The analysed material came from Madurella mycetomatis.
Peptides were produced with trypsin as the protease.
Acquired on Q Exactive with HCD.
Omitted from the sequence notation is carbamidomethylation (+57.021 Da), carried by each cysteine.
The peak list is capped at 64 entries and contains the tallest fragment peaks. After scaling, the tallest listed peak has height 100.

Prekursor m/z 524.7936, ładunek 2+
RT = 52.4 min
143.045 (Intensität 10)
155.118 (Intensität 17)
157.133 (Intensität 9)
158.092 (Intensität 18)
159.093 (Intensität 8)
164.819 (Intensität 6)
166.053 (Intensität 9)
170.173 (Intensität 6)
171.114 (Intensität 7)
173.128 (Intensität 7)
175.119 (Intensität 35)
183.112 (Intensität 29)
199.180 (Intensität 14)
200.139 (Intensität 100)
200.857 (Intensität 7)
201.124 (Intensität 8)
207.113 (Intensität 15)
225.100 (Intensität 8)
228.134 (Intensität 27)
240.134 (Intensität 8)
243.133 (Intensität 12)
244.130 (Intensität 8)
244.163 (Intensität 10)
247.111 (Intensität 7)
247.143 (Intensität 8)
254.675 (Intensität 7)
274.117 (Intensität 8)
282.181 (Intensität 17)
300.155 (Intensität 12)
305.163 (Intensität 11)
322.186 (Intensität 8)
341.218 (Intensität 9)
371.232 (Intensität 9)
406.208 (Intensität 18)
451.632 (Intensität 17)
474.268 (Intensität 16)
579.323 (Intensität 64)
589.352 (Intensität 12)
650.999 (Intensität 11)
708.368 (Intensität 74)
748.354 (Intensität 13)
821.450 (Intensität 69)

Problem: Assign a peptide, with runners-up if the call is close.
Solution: NLLEGVTFR
Reliability: 0.99

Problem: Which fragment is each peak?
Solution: y1-NH3 (158.092) | internal VT-CO (173.128) | y1 (175.119) | internal VT-H2O (183.112) | a2 (200.139) | internal VT (201.124) | b2 (228.134) | internal LE (243.133) | internal LEG (300.155) | y2-NH3 (305.163) | y2 (322.186) | b3 (341.218) | y3-NH3 (406.208) | y5 (579.323) | y6 (708.368) | y7 (821.450)